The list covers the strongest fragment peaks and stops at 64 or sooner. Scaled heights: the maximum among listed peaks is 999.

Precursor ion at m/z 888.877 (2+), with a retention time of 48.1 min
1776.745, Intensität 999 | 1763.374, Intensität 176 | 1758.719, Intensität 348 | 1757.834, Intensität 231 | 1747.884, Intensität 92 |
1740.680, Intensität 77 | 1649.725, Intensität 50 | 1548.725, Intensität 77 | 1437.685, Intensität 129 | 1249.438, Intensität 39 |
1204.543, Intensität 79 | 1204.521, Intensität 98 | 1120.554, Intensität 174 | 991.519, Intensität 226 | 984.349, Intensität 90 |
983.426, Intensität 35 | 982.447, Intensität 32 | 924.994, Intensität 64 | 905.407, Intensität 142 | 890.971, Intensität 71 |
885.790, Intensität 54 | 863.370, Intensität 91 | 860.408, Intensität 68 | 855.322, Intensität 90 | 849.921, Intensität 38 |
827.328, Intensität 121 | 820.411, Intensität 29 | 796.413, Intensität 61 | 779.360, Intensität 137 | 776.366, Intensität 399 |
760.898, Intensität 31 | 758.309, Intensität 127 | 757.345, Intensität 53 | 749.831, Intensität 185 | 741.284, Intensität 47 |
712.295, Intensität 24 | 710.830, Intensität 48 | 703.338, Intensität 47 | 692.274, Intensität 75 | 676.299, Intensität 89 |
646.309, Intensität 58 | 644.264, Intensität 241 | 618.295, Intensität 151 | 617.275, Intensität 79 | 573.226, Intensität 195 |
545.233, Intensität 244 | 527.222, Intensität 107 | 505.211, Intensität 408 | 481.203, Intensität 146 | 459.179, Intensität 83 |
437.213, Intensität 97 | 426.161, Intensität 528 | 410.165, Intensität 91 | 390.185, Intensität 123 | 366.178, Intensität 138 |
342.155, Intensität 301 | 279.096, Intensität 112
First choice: YDFFANNEGTLYWH
Confidence: 0.99
Modifications: none
Molecular formula: C85H105N19O24
Calculated monoisotopic mass: 1775.7580 Da
Share of listed intensity explained: 59%
Neutral mass: 1775.739 Da
Cleavage: one end was not made by the enzyme
Residues whose order the peaks leave open: Y1-D2, G9-T10, W13-H14
Ion assignments: 1776.745 parent, 426.161 b(3), 505.211 y(3), 776.366 y(6), 342.155 y(2), 545.233 a(4), 644.264 b(5), 573.226 b(4), 749.831 y(12)²⁺, 618.295 y(4), 481.203 DFFA internal, 905.407 y(7), 366.178 FFA internal, 758.309 b(6), 279.096 b(2), 410.165 DFF internal, 855.322 b(7)-NH3, 984.349 b(8)-NH3, 676.299 y(11)²⁺, 1204.543 y(10), 741.284 b(6)-NH3

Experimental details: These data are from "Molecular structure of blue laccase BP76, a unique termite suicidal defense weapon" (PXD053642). Species sampled: Neocapritermes taracua. Experimental condition: material: purified blue laccase BP76 protein; extract: LysC and trypsin digest. Proteins were subjected to digestion with trypsin. The mass spectrometer used for acquisition was timsTOF SCP.